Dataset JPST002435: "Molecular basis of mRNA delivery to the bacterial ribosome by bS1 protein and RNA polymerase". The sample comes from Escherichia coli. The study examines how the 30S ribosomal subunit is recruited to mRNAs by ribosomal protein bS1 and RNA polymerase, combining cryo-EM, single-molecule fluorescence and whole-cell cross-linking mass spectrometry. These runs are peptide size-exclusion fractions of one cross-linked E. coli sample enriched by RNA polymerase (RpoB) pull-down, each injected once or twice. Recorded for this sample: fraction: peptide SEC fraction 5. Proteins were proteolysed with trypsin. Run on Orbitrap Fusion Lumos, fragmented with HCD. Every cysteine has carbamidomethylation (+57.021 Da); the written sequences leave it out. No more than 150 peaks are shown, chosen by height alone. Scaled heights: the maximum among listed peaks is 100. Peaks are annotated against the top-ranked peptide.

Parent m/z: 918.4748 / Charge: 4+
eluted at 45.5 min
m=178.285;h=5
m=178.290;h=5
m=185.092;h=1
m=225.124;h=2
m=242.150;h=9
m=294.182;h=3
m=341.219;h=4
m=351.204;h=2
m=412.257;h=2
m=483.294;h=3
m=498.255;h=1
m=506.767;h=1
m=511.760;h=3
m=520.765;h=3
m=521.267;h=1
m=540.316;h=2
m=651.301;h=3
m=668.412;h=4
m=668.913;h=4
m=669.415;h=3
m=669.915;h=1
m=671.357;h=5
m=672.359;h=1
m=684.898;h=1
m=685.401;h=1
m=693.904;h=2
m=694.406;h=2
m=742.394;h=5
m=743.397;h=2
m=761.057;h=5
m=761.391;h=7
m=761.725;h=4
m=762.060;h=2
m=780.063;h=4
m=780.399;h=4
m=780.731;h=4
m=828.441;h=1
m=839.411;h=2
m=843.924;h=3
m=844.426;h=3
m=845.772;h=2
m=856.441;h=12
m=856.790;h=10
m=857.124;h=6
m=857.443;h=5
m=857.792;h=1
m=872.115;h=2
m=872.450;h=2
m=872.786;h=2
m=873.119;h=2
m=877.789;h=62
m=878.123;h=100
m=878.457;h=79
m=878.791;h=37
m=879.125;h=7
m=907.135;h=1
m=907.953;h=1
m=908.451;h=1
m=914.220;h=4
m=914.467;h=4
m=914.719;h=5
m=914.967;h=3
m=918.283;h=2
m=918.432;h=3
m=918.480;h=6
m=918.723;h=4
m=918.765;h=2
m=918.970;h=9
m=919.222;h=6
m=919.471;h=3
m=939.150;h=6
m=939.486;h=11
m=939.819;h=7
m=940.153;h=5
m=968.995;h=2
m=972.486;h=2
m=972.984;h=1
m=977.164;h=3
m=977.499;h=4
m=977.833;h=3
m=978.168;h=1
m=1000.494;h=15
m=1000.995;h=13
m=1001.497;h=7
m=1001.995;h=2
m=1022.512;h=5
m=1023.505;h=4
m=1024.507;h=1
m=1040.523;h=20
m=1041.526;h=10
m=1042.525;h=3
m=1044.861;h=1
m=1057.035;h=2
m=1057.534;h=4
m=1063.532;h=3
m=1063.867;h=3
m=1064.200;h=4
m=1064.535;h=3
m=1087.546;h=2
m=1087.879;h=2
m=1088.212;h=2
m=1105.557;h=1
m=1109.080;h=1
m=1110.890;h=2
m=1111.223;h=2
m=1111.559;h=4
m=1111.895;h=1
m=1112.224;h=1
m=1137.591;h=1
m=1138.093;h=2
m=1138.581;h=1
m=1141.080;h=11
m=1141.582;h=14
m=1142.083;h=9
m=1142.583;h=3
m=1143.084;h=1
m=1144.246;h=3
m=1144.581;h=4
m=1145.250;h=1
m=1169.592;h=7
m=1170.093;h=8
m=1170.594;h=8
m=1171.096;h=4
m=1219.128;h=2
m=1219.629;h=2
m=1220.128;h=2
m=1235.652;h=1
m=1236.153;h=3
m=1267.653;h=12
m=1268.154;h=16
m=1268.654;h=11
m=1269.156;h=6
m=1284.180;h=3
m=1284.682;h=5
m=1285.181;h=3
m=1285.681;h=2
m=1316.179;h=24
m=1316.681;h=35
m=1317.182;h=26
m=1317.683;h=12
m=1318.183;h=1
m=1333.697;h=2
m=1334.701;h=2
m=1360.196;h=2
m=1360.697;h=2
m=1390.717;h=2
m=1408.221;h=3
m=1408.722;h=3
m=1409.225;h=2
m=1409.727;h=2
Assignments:
y14(2+): 843.924
y15(2+) +Q: 907.953
y17(2+) +GQ: 1000.494
y18(2+) +L: 1057.035
y20(2+) +PA: 1141.080
y20(3+): 761.057
y21(2+) +G: 1169.592
y21(3+): 780.063
y22(2+) +V: 1219.128
y23(2+) +P: 1267.653
y24(2+) +P: 1316.179
y24(3+): 877.789
y26(2+) +PS: 1408.221
y26(3+): 939.150
y27(3+) +N: 977.164
y30(3+) +GMA: 1063.532
y32(3+) +AA: 1110.890
b2 +LQ: 242.150
b3 +V: 341.219
b4 +A: 412.257
b5 +A: 483.294
b6 +G: 540.316
b7 +M: 671.357
b8 +A: 742.394
b9 +N: 856.441
b11 +PS: 1040.523
b14 +PPV: 1333.697
b15 +G: 1390.717
y20-CH4SO(2+): 1109.080
y21-CH4SO(2+): 1137.591
y23-CH4SO(2+): 1235.652
y24-CH4SO(2+): 1284.180
b2-NH3: 225.124
b9-NH3: 839.411
b11-H2O: 1022.512
a9: 828.441
p-NH3(4+): 914.220
int. PS: 185.092
int. PPV: 294.182
int. PPVG: 351.204
b7 M+1: 672.359
b8 M+1: 743.397
y20(3+) M+1: 761.391
y20(3+) M+2: 761.725
y20(3+) M+3: 762.060
y21(3+) M+1: 780.399
y21(3+) M+2: 780.731
y14(2+) M+1: 844.426
b9 M+1: 857.443
y24(3+) M+1: 878.123
y24(3+) M+2: 878.457
y24(3+) M+3: 878.791
y15(2+) M+1: 908.451
p-NH3(4+) M+1: 914.467
p-NH3(4+) M+2: 914.719
p-NH3(4+) M+3: 914.967
y26(3+) M+1: 939.486
y26(3+) M+2: 939.819
y26(3+) M+3: 940.153
y27(3+) M+1: 977.499
y27(3+) M+2: 977.833
y27(3+) M+3: 978.168
y17(2+) M+1: 1000.995
y17(2+) M+2: 1001.497
y17(2+) M+3: 1001.995
b11 M+1: 1041.526
b11 M+2: 1042.525
y18(2+) M+1: 1057.534
y30(3+) M+1: 1063.867
y30(3+) M+2: 1064.200
y30(3+) M+3: 1064.535
y32(3+) M+1: 1111.223
y32(3+) M+2: 1111.559
y32(3+) M+3: 1111.895
y21-CH4SO(2+) M+1: 1138.093
y20(2+) M+1: 1141.582
y20(2+) M+2: 1142.083
y20(2+) M+3: 1142.583
y21(2+) M+1: 1170.093
y21(2+) M+2: 1170.594
y21(2+) M+3: 1171.096
y22(2+) M+1: 1219.629
y22(2+) M+2: 1220.128
y23-CH4SO(2+) M+1: 1236.153
y23(2+) M+1: 1268.154
y23(2+) M+2: 1268.654
y23(2+) M+3: 1269.156
y24-CH4SO(2+) M+1: 1284.682
y24-CH4SO(2+) M+2: 1285.181
y24-CH4SO(2+) M+3: 1285.681
y24(2+) M+1: 1316.681
y24(2+) M+2: 1317.182
y24(2+) M+3: 1317.683
b14 M+1: 1334.701
y26(2+) M+1: 1408.722
y26(2+) M+2: 1409.225
y26(2+) M+3: 1409.727
Hits:
#1 LQVAAGMANPSPPVGPALGQQGVNIM(ox)EFCK(me3)AFNAK [fair]
#2 LQVAAGMANPSPPVGPALGQQGVNIM(ox)EFCKAFNAK(me3) [speculative]
The site of the modification is ambiguous.
Precursor neutral mass: 3669.870 Da